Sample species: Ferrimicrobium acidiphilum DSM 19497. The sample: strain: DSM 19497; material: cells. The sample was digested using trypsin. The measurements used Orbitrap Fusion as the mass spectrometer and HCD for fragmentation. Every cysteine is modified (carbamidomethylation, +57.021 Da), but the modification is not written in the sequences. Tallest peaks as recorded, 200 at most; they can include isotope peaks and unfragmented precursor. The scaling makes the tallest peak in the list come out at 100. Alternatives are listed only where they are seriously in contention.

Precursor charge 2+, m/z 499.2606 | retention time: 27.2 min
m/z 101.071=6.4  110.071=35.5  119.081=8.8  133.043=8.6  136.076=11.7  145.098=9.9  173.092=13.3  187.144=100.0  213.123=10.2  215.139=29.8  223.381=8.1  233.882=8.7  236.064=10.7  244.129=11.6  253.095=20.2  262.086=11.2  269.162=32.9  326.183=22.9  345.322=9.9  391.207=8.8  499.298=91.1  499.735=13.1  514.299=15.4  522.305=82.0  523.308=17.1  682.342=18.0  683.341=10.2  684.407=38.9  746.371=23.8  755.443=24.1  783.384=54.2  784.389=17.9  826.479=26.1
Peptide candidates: {"TLTCPVGHL": "almost certain, 99%"}
Modifications: only the fixed ones
Precursor mass error: +0.4 ppm
Share of listed intensity explained: 55%
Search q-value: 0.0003
From protein: AsnC family protein (FEAC_15840, A0A0D8FTP6)
Location: 68-76
Organism: Ferrimicrobium acidiphilum
Cleavage: one end was not made by the enzyme
Labelled peaks: 110.071 (Imm-H), 133.043 (Imm-C(cam)), 187.144 (a2), 215.139 (b2), 262.086 (internal TC), 269.162 (y2), 326.183 (y3), 391.207 (internal PVGH), 522.305 (y5), 523.308 (y5 isotope), 682.342 (y6), 683.341 (y6 isotope), 783.384 (y7), 784.389 (y7 isotope)